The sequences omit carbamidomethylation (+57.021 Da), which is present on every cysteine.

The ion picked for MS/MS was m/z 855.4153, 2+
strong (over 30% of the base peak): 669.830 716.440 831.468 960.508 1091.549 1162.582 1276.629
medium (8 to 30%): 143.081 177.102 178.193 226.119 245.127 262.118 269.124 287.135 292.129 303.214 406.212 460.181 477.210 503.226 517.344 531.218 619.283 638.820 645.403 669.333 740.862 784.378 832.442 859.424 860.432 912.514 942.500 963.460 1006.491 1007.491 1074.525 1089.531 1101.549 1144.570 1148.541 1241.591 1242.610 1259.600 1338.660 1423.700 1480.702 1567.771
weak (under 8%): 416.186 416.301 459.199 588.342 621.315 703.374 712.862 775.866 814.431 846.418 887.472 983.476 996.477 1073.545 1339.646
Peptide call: AASGFNAMEDAQTLRK - firm, 99%
Mass error: -2.5 ppm; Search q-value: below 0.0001; Protein: Annexin A4 (ANXA4, P09525); Location: 10-25; Taxon: Homo sapiens
Peaks accounted for: 303.214 y2, 416.301 y3, 517.344 y4, 645.403 y5, 716.440 y6, 831.468 y7, 960.508 y8, 1091.549 y9, 1162.582 y10, 1276.629 y11, 638.820 y11++, 1423.700 y12, 740.862 y13++, 784.378 y14++, 143.081 b2, 287.135 b4, 619.283 b7, 942.500 y8-H2O, 1073.545 y9-H2O, 1074.525 y9-NH3, 1144.570 y10-H2O, 1259.600 y11-NH3, 775.866 y14-NH3++, 269.124 b4-H2O, 531.218 b6-NH3, 846.418 p-H2O++, 262.118 internal FN, 292.129 internal SGF

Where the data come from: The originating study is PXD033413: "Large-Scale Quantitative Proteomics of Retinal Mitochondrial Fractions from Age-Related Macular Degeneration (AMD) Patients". Material from Homo sapiens was analysed. The sample: material: retinal pigment epithelium, organelle-enriched fraction; clinical group: early AMD (Minnesota Grading System stage 2). The proteins had been digested by trypsin. The instrument used was Orbitrap Fusion Lumos.